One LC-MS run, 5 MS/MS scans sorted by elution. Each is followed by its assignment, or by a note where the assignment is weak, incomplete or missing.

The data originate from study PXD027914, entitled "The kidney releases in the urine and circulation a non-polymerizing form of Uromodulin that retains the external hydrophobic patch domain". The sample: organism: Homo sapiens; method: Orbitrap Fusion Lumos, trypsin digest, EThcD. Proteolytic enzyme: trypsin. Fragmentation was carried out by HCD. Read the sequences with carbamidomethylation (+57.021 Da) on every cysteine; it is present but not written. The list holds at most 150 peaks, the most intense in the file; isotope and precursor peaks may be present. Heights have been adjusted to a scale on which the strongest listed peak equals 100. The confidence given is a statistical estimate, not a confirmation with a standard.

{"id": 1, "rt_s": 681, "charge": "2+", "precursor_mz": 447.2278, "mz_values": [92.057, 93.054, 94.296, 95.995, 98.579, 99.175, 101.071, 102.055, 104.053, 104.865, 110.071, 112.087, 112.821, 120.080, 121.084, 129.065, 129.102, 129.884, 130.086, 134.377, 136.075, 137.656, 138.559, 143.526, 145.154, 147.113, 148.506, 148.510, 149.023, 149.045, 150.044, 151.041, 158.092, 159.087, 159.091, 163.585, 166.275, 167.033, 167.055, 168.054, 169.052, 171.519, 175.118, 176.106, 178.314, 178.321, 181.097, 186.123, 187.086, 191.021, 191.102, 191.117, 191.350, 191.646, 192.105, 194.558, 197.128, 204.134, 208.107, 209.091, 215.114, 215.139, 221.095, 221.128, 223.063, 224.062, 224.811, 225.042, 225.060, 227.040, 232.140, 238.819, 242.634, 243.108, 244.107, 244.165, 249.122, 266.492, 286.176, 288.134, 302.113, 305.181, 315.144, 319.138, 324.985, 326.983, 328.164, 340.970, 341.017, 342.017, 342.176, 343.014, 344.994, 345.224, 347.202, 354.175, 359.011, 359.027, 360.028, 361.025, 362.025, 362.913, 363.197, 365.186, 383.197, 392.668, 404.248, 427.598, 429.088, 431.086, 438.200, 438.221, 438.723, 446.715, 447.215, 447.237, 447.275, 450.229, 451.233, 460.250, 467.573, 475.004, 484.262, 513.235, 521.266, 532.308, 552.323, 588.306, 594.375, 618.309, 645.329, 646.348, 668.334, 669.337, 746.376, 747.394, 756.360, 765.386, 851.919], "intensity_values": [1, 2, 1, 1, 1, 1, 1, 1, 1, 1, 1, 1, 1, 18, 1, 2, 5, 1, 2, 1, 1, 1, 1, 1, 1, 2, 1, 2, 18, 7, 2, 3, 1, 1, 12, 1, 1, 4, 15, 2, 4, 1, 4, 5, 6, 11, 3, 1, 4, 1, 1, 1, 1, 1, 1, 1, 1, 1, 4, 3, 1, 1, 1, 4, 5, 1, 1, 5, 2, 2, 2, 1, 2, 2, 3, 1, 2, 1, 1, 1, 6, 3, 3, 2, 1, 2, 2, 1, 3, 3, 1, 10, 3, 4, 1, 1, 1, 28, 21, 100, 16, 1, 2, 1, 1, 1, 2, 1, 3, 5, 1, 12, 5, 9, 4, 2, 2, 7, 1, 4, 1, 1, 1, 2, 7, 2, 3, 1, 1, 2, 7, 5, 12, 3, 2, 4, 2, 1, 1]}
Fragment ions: {"120.080": "immonium F", "438.221": "parent-H2O^2+", "668.334": "y6", "450.229": "y4", "521.266": "y5", "438.723": "parent-H2O^2+ M+1", "175.118": "y1", "208.107": "b2-H2O", "209.091": "b2-NH3", "669.337": "y6 M+1", "363.197": "y3", "451.233": "y4 M+1", "112.087": "immonium R-NH3", "765.386": "y7", "158.092": "y1-NH3", "383.197": "y7^2+", "101.071": "a1", "121.084": "immonium F M+1"}
Peptide call: QPFASSTR
Certainty: 95%
Alternatives: none close
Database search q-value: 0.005
Neutral mass: 892.441 Da

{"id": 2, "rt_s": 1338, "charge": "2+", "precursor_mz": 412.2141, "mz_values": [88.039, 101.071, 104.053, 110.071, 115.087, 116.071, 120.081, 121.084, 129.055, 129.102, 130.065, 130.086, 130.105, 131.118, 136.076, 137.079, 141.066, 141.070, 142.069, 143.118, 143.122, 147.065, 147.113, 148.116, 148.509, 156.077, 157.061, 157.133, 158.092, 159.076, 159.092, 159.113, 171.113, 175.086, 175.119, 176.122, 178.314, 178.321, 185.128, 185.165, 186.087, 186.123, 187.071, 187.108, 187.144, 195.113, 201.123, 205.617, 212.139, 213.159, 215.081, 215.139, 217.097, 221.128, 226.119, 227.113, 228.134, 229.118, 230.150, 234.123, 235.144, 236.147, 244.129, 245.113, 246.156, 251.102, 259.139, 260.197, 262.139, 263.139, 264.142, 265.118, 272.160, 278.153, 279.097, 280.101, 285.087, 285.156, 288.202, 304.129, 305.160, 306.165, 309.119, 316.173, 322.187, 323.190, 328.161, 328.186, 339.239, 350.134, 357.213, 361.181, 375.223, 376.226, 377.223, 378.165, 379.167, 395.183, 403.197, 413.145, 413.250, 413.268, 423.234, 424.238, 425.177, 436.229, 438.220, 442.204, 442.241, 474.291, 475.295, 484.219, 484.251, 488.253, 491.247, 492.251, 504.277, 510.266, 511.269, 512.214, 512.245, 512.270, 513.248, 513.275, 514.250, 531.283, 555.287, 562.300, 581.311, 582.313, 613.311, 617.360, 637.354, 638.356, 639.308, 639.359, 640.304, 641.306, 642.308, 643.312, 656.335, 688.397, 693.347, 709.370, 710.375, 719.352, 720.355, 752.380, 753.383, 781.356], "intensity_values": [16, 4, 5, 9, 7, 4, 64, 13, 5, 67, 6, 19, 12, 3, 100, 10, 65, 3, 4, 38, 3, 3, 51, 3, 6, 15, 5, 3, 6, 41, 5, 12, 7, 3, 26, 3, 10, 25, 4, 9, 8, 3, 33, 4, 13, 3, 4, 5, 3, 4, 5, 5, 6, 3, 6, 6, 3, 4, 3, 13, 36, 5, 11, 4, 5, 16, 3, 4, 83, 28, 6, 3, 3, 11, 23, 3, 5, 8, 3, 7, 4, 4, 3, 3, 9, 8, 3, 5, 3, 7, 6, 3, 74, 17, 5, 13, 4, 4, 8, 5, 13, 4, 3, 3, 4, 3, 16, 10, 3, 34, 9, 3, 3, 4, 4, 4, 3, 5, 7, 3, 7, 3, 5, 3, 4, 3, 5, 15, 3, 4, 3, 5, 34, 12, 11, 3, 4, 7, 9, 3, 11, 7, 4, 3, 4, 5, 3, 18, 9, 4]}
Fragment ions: {"262.139": "y2", "375.223": "y3", "129.102": "y1-H2O", "120.081": "immonium F", "147.113": "y1", "474.291": "y4", "130.086": "y1-NH3", "376.226": "y3 M+1", "88.039": "immonium D", "121.084": "immonium F M+1", "130.105": "y1-H2O M+1", "244.129": "y2-H2O", "475.295": "y4 M+1", "350.134": "b3", "217.097": "b2-H2O", "357.213": "y3-H2O", "328.186": "internal DVL", "245.113": "y2-NH3", "148.116": "y1 M+1"}
Peptide call: SFDVLDK
Certainty: 50%
Alternatives: EGYVDLK, probability 10%
Neutral mass: 822.414 Da

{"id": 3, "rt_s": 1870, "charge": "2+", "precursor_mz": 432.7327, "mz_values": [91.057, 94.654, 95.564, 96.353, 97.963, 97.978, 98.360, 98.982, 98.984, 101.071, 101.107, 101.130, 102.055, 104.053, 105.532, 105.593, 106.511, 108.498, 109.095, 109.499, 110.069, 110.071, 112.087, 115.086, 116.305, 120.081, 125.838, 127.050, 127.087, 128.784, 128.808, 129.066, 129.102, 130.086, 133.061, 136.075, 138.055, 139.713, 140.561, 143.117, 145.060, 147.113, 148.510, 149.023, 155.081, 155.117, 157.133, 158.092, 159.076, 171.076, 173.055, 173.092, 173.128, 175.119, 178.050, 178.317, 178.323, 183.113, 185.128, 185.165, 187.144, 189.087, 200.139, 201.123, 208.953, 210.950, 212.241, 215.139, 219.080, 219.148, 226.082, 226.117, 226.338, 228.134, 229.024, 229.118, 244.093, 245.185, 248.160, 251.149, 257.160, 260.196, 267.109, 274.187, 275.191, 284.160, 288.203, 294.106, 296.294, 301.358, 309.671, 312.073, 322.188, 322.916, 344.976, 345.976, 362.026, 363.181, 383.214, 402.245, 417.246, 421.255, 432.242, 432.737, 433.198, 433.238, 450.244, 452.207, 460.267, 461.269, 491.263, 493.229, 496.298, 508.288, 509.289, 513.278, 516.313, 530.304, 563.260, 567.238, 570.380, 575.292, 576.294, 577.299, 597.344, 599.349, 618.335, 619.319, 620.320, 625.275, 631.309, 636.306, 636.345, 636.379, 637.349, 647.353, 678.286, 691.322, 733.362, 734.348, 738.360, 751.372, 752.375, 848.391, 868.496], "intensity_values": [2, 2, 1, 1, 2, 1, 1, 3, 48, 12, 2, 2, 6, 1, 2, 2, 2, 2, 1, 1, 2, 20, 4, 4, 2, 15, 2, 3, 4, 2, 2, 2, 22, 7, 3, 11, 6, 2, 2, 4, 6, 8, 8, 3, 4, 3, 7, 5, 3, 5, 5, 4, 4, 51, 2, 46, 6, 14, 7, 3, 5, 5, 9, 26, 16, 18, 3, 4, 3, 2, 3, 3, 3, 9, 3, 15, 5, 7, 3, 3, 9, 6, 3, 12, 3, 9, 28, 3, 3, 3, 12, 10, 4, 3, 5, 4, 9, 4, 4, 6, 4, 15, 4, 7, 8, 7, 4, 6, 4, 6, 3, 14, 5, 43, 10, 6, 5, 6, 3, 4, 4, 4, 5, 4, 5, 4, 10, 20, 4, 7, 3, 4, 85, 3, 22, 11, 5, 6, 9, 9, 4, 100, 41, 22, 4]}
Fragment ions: {"751.372": "y6", "636.345": "y5", "175.119": "y1", "508.288": "y4", "752.375": "y6 M+1", "201.123": "a2", "637.349": "y5 M+1", "619.319": "y5-NH3", "229.118": "b2", "120.081": "immonium F", "421.255": "y3", "309.671": "y5-H2O^2+", "101.071": "immonium Q", "274.187": "y2", "618.335": "y5-H2O", "509.289": "y4 M+1", "257.160": "y2-NH3", "733.362": "y6-H2O", "734.348": "y6-NH3", "158.092": "y1-NH3", "244.093": "internal DQ", "620.320": "y5-NH3 M+1", "112.087": "immonium R-NH3", "491.263": "y4-NH3", "275.191": "y2 M+1"}
Peptide call: IDQSFVR
Certainty: 98%
Alternatives: none close
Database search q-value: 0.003
Neutral mass: 863.451 Da

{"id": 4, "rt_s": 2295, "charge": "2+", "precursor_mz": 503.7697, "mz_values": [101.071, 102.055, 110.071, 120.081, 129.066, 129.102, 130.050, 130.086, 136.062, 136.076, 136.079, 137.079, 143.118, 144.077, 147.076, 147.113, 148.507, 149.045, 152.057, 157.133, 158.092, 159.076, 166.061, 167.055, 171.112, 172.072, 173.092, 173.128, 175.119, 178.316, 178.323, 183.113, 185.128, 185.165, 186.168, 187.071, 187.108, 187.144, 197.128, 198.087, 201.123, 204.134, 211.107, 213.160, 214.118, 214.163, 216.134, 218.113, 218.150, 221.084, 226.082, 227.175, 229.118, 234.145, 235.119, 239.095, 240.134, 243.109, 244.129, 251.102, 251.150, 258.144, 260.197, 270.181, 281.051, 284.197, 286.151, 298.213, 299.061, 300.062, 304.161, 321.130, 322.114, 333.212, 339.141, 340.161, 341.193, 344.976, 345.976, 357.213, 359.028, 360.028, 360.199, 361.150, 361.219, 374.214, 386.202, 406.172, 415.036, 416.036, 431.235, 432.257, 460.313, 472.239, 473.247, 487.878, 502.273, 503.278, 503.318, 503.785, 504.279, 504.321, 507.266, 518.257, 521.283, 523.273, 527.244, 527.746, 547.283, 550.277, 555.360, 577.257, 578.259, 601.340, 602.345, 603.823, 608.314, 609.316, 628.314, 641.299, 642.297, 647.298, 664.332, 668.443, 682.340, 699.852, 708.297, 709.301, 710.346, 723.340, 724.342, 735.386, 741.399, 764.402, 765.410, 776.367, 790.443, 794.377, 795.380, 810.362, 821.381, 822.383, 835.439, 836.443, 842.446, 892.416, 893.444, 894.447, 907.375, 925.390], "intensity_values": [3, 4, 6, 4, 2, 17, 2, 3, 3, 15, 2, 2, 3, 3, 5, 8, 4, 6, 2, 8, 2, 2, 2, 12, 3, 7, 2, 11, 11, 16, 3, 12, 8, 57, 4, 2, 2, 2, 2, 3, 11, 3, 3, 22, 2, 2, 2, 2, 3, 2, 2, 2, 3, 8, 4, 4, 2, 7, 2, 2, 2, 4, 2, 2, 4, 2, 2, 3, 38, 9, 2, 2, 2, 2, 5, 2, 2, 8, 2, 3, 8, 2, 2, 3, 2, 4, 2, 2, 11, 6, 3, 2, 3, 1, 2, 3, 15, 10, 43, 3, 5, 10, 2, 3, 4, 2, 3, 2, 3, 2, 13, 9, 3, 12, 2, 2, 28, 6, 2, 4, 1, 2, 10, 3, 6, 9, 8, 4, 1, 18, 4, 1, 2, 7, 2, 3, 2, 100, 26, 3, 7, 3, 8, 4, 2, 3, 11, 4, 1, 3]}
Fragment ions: {"794.377": "y7", "185.165": "a2", "608.314": "y5", "795.380": "y7 M+1", "213.160": "b2", "723.340": "y6", "175.119": "y1", "893.444": "y8", "609.316": "y5 M+1", "186.168": "a2 M+1", "894.447": "y8 M+1", "374.214": "y3", "521.283": "y4", "724.342": "y6 M+1", "120.081": "immonium F", "101.071": "immonium Q", "776.367": "y7-H2O", "158.092": "y1-NH3", "284.197": "b3", "214.163": "b2 M+1", "286.151": "y2-NH3"}
Peptide call: LVADSFAQR
Certainty: 98%
Alternatives: none close
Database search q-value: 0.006
Neutral mass: 1005.525 Da
Likely interfering peptide: AHQGLYEYDAVSR [z=3] - y3 361.219, y4 432.257, b5 507.266, y5 547.283, y6 710.346

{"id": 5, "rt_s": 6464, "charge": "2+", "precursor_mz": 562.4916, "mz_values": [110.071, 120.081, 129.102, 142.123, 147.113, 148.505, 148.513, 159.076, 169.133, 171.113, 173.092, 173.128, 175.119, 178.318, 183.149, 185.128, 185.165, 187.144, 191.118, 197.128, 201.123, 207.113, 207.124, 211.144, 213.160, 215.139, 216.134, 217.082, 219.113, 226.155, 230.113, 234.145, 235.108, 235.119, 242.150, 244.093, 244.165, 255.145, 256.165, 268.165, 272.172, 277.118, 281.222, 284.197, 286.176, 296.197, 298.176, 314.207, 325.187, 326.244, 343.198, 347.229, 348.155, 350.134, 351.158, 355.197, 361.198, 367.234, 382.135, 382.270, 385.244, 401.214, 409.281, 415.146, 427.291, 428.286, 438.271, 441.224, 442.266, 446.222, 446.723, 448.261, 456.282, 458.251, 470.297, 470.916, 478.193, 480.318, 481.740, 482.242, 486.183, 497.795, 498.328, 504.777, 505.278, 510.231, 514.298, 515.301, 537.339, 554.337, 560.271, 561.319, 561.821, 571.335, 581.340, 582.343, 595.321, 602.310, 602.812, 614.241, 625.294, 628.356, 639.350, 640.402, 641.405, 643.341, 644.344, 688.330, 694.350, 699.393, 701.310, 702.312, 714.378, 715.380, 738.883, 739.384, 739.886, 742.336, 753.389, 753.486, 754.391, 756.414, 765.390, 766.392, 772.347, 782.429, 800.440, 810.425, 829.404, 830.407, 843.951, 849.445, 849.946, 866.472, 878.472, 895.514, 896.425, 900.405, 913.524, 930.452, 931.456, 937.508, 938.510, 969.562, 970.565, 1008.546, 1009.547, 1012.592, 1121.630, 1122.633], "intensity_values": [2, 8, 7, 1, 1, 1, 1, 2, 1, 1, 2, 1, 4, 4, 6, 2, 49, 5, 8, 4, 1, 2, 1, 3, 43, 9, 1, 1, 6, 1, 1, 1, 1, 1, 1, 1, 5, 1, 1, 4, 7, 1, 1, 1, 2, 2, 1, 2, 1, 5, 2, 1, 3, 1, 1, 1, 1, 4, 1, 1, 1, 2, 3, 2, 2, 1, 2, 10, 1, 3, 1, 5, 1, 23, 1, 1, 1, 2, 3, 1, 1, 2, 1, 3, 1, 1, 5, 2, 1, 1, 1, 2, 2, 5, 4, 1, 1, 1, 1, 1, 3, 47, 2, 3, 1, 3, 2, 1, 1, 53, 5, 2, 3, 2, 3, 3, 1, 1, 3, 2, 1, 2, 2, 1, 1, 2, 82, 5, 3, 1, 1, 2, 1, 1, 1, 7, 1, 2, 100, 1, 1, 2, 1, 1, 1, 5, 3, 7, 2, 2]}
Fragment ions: no ion series assigned
Peptide call: none found
Neutral mass: 1122.969 Da
Some peaks fit a peptide that may have been co-isolated: LVLTAGLPWR [z=2] - y1 175.119, b2 213.160, b3 326.244, y2 361.198, b4 427.291, y3 458.251, b5 498.328, y4 571.335, y5 628.356, y6 699.393, y7 800.440, y8 913.524, y9 1012.592